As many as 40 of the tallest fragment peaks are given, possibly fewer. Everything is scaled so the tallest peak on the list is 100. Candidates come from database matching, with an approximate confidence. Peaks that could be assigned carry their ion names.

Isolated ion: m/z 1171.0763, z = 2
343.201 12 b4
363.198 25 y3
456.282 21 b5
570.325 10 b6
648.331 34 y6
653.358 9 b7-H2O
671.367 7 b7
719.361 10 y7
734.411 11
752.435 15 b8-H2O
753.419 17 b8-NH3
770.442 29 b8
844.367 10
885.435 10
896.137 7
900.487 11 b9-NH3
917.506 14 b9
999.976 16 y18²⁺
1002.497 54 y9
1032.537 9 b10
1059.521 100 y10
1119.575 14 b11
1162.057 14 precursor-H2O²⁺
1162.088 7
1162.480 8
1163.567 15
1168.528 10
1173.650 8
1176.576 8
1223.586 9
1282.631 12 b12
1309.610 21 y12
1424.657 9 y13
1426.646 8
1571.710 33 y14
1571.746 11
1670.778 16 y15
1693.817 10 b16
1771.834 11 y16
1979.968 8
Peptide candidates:
1. GTAILNTVFDSYGPWAGDISTR (0.99)
Modified residues: none
Calculated mass: 2340.1386 Da
Bonds covered: 13 of 21
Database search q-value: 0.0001
Order not shown by the fragments: G1-I4, P14-W15, G17-I19, S20-R22

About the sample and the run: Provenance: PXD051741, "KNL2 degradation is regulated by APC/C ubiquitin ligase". The sample originates from Arabidopsis thaliana. The sample: extract: IgG bead affinity purification, in-gel tryptic digest. Proteins were subjected to digestion with trypsin. Instrument used: maXis.